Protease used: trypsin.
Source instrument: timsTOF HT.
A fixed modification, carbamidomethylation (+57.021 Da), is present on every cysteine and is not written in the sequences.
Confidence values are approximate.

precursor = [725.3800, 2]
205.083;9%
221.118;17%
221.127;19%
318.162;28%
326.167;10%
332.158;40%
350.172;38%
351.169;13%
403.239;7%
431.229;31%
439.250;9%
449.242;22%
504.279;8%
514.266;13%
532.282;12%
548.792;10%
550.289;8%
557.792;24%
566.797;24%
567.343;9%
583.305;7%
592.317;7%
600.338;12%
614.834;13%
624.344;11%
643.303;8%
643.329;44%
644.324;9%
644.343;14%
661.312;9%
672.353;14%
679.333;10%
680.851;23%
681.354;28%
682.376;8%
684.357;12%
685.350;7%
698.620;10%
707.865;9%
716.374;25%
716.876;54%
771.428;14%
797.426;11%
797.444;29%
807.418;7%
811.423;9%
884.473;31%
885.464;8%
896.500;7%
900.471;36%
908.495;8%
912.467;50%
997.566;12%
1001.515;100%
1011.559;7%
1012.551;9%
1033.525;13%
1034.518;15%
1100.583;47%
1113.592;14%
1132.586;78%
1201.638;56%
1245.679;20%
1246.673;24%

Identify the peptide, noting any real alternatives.
1. TFTVTEKPEVIDA (prob. 0.99)

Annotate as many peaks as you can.
205.083 y2, 318.162 y3, 643.329 y6, 771.428 y7, 900.471 y8, 1001.515 y9, 1100.583 y10, 1201.638 y11, 350.172 b3, 449.242 b4, 550.289 b5, 679.333 b6, 807.418 b7, 1033.525 b9, 1132.586 b10, 566.797 b10++, 1245.679 b11, 680.851 b12++, 592.317 y11-H2O++, 332.158 b3-H2O, 431.229 b4-H2O, 532.282 b5-H2O, 661.312 b6-H2O, 557.792 b10-H2O++, 614.834 b11-NH3++, 672.353 b12-NH3++, 221.127 a2, 716.374 precursor-H2O++, 716.876 precursor-NH3++, 681.354 b12++ isotope, 1246.673 b11 isotope

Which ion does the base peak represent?
Peak m/z 1001.515 -> y9: the last 9 residues (TEKPEVIDA), charge 1+.

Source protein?
Immunoglobulin G-binding protein G (spg, P06654, Streptococcus sp.), residues 277 to 289.

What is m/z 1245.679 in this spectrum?
Peak m/z 1245.679 -> b11: the first 11 residues (TFTVTEKPEVI), charge 1+.